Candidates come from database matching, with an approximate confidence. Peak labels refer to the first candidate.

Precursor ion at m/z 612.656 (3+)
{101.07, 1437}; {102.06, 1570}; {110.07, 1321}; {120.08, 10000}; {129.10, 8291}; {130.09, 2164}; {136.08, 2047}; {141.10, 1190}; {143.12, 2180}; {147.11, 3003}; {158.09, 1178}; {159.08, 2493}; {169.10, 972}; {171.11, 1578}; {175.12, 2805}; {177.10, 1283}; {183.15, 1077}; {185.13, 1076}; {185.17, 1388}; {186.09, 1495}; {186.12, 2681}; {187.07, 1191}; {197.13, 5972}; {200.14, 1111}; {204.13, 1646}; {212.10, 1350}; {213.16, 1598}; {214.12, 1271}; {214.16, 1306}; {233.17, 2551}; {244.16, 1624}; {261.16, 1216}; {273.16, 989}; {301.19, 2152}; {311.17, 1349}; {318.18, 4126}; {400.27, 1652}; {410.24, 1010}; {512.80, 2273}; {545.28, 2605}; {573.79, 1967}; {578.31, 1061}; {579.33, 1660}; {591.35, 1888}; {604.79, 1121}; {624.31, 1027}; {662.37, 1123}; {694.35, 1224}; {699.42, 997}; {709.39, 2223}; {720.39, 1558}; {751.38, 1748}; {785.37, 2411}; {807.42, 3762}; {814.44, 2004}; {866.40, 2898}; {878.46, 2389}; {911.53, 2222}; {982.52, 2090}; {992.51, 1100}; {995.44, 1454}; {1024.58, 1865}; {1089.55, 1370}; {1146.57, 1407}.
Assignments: y1 +K = 147.11 | y5 = 591.35 | y6 +E = 720.39 | y7 +S = 807.42 | y8 +A = 878.46 | y9 +N = 992.51 | y10 +P = 1089.55 | y10(2+) = 545.28 | y11 +G = 1146.57 | y11(2+) = 573.79 | y12(2+) +T = 624.31 | b2 +LG = 171.11 | b3 +F = 318.18 | y1-18 = 129.10 | y1-17 = 130.09 | y14-18(2+) = 694.35 | y15-17(2+) = 751.38 | a2 = 143.12 | E immonium = 102.06 | F immonium = 120.08
Suggested sequence: LGFIASTGPNASESAK[Carbamidomethyl]TK
Confidence: weak
Competing matches: LGFIASTGPNASE[Carbamidomethyl]SAKTK, very weak
Precursor neutral mass: 1834.946 Da

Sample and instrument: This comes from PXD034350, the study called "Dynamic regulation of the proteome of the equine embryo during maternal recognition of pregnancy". Source species: Equus caballus. The sample: material: embryo (conceptus). The sample was digested using trypsin. The peptide ions were fragmented by HCD; the mass spectrometer was Q Exactive HF.